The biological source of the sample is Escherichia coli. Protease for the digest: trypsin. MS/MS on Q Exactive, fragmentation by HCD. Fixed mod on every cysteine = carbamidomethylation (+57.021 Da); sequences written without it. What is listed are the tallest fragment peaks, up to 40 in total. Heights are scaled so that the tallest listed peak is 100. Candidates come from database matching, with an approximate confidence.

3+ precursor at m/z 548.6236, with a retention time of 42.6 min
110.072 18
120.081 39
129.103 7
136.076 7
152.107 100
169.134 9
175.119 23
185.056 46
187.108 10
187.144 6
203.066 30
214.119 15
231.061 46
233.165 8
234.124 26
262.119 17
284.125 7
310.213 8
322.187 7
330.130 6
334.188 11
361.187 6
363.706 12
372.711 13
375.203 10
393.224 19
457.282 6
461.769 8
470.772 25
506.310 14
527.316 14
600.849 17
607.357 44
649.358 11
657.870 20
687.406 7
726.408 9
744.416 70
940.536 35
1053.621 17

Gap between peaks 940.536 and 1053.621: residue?
That is a gap of 113.085, so it matches leucine or isoleucine (L/I) (residue mass 113.084).

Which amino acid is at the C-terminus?
Residue: arginine (R).

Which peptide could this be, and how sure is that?
DDVNFLK[+68.0262]HTLAFR
Reliability: almost certain
Lower-ranked matches: nothing close

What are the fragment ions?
{"110.072": "imm(H)", "120.081": "imm(F)", "175.119": "y1", "203.066": "a2", "214.119": "VN internal", "231.061": "b2", "234.124": "NF-CO internal", "262.119": "NF internal", "310.213": "LK[+68.0262] internal", "322.187": "y2", "330.130": "b3", "334.188": "K[+68.0262]H internal", "361.187": "VNF internal", "363.706": "y6-H2O++", "372.711": "y6++", "375.203": "NFL internal", "393.224": "y3", "457.282": "FLK[+68.0262] internal", "461.769": "y7-H2O++", "470.772": "y7++", "506.310": "y4", "527.316": "y8++", "600.849": "y9++", "607.357": "y5", "649.358": "y10-NH3++", "657.870": "y10++", "726.408": "y6-H2O", "744.416": "y6", "940.536": "y7", "1053.621": "y8"}